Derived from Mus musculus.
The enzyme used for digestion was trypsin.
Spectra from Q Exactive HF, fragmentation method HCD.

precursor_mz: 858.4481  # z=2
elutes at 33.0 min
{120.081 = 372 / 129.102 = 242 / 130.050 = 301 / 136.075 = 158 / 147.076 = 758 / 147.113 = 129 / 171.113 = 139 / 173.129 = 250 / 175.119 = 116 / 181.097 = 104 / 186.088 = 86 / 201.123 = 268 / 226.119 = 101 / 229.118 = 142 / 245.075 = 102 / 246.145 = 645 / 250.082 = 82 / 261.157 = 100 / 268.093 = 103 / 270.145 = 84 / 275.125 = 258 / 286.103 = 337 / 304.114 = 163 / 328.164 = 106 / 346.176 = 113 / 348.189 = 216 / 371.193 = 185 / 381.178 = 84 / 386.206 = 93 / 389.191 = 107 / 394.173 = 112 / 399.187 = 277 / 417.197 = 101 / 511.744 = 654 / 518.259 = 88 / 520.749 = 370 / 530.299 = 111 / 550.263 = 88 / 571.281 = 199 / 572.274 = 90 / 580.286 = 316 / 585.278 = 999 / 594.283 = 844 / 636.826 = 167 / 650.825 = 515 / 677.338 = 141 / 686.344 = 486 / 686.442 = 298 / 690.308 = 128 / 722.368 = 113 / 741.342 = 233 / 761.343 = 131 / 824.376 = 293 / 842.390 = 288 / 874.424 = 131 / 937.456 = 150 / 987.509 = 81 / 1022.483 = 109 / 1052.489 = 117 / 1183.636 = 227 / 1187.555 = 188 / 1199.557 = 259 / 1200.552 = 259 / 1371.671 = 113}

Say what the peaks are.
y1 147.08, y2 246.15, b2 275.13, b6 741.34, b7 842.39, b9(2+) 520.75, b10 1187.56, b10(2+) 594.28, b11(2+) 650.83, b12 1371.67, b12(2+) 686.34, y1-NH3 130.05, y2-NH3 229.12, b3-H2O 394.17, b7-H2O 824.38, b9-H2O 1022.48, b9-H2O(2+) 511.74, b10-H2O(2+) 585.28, b12-H2O(2+) 677.34, int AV 171.11, int VT-CO 173.13, int VT 201.12, int FI 261.16, int PTF-H2O 328.16, int PTF 346.18, int PTFIA 530.30, immonium F 120.08

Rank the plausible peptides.
HHHTEVTPTFIAVVQ
ID confidence: confident

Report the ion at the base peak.
m/z: 585.278 | Ion: b10-H2O(2+) | Description: the first 10 residues (HHHTEVTPTF), charge 2+ after loss of water

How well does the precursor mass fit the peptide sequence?
Taking 858.4468 as the calculated m/z, the error equals +1.5 ppm.